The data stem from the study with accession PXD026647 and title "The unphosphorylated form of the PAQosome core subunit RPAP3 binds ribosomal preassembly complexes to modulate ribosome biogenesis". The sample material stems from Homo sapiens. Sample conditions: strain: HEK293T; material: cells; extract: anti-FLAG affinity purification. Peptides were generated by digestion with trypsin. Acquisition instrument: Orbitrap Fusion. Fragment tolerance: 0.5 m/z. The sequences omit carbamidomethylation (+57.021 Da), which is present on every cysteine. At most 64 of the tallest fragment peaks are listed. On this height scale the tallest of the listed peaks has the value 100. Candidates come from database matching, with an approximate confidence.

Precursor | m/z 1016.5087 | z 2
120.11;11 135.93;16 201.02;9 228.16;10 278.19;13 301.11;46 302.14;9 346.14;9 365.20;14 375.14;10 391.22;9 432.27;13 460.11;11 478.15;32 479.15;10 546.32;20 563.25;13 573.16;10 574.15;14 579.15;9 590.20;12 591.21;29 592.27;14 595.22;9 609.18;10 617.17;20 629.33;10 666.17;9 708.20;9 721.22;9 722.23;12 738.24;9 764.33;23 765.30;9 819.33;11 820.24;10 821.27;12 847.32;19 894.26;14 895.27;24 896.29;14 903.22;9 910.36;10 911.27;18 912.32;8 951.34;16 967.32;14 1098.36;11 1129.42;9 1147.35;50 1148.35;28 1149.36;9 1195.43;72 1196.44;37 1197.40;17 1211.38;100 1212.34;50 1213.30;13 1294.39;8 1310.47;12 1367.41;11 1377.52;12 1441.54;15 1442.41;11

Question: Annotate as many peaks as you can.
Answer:
mz,ion
120.11,immonium F
135.93,immonium Y
201.02,b2
301.11,y3
346.14,b3-18
460.11,b4-18
478.15,b4
479.15,b4+i
563.25,a5
573.16,b5-18
574.15,b5-17
579.15,y5
591.21,b5
592.27,b5+i
721.22,b6-17
738.24,b6
819.33,b7-18
894.26,y8
951.34,y9
1098.36,y10
1195.43,y11
1196.44,y11+i
1441.54,y13
1442.41,y13+i

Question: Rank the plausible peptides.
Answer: LSYNIM(+15.99)VPFGPFAFMPGK
Confidence: 85%
Lower-ranked matches: LSYNIMVPFGPFAFM(+15.99)PGK (confidence 15%)

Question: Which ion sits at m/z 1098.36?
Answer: The ion at m/z 1098.36 is y10, corresponding to the last 10 residues (FGPFAFMPGK), charge 1+.